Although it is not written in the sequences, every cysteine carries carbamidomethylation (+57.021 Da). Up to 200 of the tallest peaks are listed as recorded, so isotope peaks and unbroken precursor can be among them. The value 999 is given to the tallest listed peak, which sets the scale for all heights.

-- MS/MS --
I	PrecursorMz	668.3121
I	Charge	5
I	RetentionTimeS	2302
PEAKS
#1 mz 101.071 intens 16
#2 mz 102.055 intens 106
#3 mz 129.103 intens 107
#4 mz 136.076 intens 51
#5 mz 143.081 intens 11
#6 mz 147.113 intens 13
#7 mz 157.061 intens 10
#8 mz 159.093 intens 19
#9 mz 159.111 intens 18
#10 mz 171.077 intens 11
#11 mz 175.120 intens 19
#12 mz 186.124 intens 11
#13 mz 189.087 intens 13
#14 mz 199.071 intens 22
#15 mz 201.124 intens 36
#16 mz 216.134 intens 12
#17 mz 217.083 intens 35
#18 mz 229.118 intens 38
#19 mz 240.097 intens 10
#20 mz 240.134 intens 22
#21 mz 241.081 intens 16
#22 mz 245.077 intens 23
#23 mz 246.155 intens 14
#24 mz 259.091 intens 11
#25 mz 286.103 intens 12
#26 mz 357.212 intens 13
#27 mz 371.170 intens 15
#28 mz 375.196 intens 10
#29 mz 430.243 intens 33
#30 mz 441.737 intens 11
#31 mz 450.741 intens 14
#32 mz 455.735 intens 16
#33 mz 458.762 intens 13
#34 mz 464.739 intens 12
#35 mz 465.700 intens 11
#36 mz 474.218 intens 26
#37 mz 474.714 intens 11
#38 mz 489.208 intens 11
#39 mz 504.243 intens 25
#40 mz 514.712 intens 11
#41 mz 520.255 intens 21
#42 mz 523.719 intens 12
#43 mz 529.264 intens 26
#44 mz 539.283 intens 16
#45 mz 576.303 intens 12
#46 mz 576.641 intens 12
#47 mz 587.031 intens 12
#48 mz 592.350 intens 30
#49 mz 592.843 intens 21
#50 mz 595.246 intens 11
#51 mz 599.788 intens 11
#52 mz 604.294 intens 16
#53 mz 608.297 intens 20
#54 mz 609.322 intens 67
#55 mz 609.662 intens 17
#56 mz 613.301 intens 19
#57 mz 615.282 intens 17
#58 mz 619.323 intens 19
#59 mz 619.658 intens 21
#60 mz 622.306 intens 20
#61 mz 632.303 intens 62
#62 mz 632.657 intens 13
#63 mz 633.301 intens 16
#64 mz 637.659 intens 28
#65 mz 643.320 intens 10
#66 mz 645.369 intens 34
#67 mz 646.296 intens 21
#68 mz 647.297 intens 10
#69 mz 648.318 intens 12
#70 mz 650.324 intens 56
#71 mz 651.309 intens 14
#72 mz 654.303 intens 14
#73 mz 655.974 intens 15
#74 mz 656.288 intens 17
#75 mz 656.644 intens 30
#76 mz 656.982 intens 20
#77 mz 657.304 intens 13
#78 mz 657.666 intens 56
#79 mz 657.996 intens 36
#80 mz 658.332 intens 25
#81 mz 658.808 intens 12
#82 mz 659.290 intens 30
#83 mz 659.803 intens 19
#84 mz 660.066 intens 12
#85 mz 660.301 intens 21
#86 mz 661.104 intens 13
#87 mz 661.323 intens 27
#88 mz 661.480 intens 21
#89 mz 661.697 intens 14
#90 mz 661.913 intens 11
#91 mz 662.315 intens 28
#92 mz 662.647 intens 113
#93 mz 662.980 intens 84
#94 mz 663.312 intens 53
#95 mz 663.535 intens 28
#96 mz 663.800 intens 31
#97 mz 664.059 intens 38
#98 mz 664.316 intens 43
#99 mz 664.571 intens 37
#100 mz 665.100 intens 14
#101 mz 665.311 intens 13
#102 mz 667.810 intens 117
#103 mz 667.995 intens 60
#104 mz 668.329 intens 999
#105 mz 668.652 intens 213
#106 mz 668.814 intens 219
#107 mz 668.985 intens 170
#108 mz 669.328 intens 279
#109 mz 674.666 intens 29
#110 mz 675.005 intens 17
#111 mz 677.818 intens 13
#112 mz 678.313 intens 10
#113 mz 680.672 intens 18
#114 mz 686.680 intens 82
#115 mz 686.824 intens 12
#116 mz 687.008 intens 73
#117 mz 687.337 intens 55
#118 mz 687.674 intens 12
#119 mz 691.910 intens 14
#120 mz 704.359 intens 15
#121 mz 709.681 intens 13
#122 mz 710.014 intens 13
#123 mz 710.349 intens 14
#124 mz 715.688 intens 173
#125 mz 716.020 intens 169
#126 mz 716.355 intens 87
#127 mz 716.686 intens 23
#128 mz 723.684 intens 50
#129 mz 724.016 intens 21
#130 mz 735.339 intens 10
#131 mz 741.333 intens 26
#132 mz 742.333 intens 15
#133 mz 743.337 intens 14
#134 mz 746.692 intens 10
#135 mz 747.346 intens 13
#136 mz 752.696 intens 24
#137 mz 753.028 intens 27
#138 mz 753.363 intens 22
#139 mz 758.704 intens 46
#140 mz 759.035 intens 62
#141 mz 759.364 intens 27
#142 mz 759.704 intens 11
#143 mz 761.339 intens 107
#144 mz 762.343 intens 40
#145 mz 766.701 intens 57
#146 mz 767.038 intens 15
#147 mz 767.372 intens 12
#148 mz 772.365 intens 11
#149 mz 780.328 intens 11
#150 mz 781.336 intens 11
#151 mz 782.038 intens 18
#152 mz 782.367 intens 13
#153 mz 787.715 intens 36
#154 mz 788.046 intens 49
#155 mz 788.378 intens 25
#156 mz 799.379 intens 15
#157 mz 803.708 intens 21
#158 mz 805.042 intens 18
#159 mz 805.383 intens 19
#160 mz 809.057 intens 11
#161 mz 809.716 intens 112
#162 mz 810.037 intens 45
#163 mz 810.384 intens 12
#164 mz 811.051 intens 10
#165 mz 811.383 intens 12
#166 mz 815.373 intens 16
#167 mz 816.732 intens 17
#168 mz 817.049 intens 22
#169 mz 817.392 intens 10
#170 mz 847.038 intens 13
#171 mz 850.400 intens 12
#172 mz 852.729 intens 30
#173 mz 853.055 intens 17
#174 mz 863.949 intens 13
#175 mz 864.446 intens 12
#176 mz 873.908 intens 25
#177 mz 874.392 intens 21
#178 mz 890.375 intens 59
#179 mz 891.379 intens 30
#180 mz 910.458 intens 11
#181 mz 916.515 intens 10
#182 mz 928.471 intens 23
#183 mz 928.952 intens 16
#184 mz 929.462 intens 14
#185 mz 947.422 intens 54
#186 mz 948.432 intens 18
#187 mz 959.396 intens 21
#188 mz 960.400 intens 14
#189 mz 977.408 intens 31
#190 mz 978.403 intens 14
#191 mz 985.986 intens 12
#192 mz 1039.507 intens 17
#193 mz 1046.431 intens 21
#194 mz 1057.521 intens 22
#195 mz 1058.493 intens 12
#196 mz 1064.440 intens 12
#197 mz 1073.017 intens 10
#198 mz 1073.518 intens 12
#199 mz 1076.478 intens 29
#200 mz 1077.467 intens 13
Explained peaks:
m/z 175.120: y1
m/z 246.155: y2
m/z 430.243: y4
m/z 645.369: y6
m/z 916.515: y9
m/z 458.762: y9^2+
m/z 592.350: y12^2+
m/z 691.910: y14^2+
m/z 863.949: y17^2+
m/z 576.303: y17^3+
m/z 928.471: y18^2+
m/z 619.323: y18^3+
m/z 985.986: y19^2+
m/z 657.666: y19^3+
m/z 686.680: y20^3+
m/z 1073.017: y21^2+
m/z 715.688: y21^3+
m/z 758.704: y22^3+
m/z 787.715: y23^3+
m/z 816.732: y24^3+
m/z 357.212: b3
m/z 646.296: b6
m/z 761.339: b7
m/z 890.375: b8
m/z 977.408: b9
m/z 489.208: b9^2+
m/z 1064.440: b10
m/z 959.396: b9-18
m/z 1046.431: b10-18
m/z 523.719: b10-18^2+
m/z 102.055: immonium E
m/z 576.641: y17^3+ 13C
m/z 619.658: y18^3+ 13C
m/z 647.297: b6 13C
m/z 657.996: y19^3+ 13C
m/z 658.332: y19^3+ 13C2
m/z 687.008: y20^3+ 13C
m/z 687.337: y20^3+ 13C2
m/z 687.674: y20^3+ 13C3
m/z 716.020: y21^3+ 13C
m/z 716.355: y21^3+ 13C2
m/z 716.686: y21^3+ 13C3
m/z 759.035: y22^3+ 13C
m/z 759.364: y22^3+ 13C2
m/z 759.704: y22^3+ 13C3
m/z 762.343: b7 13C
m/z 788.046: y23^3+ 13C
m/z 788.378: y23^3+ 13C2
m/z 864.446: y17^2+ 13C
m/z 891.379: b8 13C
m/z 960.400: b9-18 13C
m/z 978.403: b9 13C
m/z 1073.518: y21^2+ 13C
Potential peptides:
1) KVESSDDESSESSDEDNDAKPAVTAVSKPSAR [0.99]
Formula: C133H217N39O61; Monoisotopic mass: 3336.5077 Da; Measured neutral mass: 3336.524 Da; Order not shown by the fragments: K1-E3, S4-D6, D16-D18, A19-K20, P21-V23, T24-V26, S27-K28, P29-S30

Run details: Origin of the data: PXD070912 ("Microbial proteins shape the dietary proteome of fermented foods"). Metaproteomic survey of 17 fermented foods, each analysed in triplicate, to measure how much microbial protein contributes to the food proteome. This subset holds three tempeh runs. Sample details: material: tempeh; extract: SDS lysate, S-Trap tryptic peptides. Proteins were digested with trypsin. Recorded with HCD fragmentation (instrument: Orbitrap Exploris 480).